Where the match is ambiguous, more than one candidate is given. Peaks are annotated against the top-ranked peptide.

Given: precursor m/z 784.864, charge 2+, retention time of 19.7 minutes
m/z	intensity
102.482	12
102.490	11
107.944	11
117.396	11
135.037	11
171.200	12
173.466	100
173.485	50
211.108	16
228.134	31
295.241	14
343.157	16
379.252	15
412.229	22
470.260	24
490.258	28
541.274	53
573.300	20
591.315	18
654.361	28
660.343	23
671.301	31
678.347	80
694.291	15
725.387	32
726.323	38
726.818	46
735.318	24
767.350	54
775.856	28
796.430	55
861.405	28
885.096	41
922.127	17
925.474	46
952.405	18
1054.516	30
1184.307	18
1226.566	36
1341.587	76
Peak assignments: b2-NH3 211.108, b2 228.134, b3 343.157, y3 412.229, y4 541.274, y5 654.361, y12(2+) 671.301, y6 725.387, y13-H2O(2+) 726.323, y13-NH3(2+) 726.818, y13(2+) 735.318, prec-H2O(2+) 775.856, y7 796.430, y8 925.474, y9 1054.516, y11 1226.566, y12 1341.587
Possible identities:
1. VQDGDEEAAIEHQK, 99%
Chemical formula: C64H101N19O27
Theoretical neutral mass: 1567.7114 Da
Bonds covered: 10 of 13
Protein match: Tubulin-specific chaperone A (alp31, B6K206)
Location: 39-52
Organism: Schizosaccharomyces japonicus
Order not fixed by the main ion series: G4-D5, H12-K14

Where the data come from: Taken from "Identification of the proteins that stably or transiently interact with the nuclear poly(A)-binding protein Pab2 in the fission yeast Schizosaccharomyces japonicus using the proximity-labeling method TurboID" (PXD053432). Sample species: Schizosaccharomyces japonicus. Recorded for this sample: material: vegetative cells; genotype: parental strain (untagged); treatment: no bait (parental control); extract: streptavidin enrichment of biotinylated proteins. The peptides result from digestion with trypsin. Fragmentation: HCD; instrument: Orbitrap Fusion.